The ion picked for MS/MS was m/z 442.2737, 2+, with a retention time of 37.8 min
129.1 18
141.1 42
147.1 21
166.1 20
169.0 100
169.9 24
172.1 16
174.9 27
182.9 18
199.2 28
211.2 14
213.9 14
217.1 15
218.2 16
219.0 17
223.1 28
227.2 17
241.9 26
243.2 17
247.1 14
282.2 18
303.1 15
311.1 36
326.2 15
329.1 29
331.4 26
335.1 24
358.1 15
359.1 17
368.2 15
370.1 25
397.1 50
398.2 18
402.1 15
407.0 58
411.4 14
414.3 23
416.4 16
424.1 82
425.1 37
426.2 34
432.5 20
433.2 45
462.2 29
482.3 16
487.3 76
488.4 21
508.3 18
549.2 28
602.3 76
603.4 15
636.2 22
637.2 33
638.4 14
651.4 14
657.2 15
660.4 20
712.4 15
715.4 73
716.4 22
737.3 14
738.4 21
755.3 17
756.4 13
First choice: APLDALRK
Conf.: secure
Modified residues: none
Formula: C39H70N12O11
Theoretical neutral mass: 882.5287 Da
Matched intensity: 36%
Bond coverage: 6 of 7
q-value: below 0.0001
From protein: Transcription-repair-coupling factor (mfd, P30958)
Taxon: Escherichia coli
Peaks accounted for:
129.1 18 y1-H2O
141.1 42 a2
147.1 21 y1
166.1 20 ?
169.0 100 b2
169.9 24 ?
172.1 16 ?
174.9 27 ?
182.9 18 ?
199.2 28 ?
211.2 14 ?
213.9 14 ?
217.1 15 ?
218.2 16 ?
219.0 17 ?
223.1 28 ?
227.2 17 ?
241.9 26 ?
243.2 17 ?
247.1 14 ?
282.2 18 b3
303.1 15 y2
311.1 36 ?
326.2 15 ?
329.1 29 ?
331.4 26 ?
335.1 24 ?
358.1 15 ?
359.1 17 ?
368.2 15 ?
370.1 25 ?
397.1 50 b4
398.2 18 ?
402.1 15 ?
407.0 58 ?
411.4 14 ?
414.3 23 ?
416.4 16 y3
424.1 82 ?
425.1 37 ?
426.2 34 ?
432.5 20 ?
433.2 45 precursor-H2O^2
462.2 29 ?
482.3 16 ?
487.3 76 y4
488.4 21 y4 M+1
508.3 18 ?
549.2 28 ?
602.3 76 y5
603.4 15 y5 M+1
636.2 22 ?
637.2 33 ?
638.4 14 ?
651.4 14 ?
657.2 15 ?
660.4 20 ?
712.4 15 ?
715.4 73 y6
716.4 22 y6 M+1
737.3 14 b7
738.4 21 ?
755.3 17 ?
756.4 13 ?

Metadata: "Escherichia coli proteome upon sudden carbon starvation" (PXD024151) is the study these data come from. This one is from Escherichia coli. The sample: material: cells. For digestion, trypsin was used. Mass spectrometer LTQ Orbitrap Elite, fragmentation CID. Fragment tolerance: 0.5 m/z.